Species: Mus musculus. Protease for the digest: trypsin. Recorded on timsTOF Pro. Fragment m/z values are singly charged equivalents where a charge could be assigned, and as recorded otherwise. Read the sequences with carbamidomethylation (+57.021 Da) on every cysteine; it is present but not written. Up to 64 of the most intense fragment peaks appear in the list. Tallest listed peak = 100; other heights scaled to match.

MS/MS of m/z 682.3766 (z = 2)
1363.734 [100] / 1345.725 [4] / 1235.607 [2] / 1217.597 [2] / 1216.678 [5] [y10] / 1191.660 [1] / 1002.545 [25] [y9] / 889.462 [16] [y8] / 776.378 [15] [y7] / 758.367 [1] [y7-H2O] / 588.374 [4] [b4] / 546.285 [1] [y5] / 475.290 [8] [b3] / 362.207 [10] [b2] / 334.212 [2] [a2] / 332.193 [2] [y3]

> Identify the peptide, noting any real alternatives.
1) FK(hib)LITEDVQGK (confidence 90%)

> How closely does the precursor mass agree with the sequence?
Theoretical m/z = 682.3770, thus error = -0.6 ppm.

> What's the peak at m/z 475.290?
The peak at m/z 475.290 is b3: the first 3 residues (FKL), charge 1+.

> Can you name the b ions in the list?
b2, b3 and b4.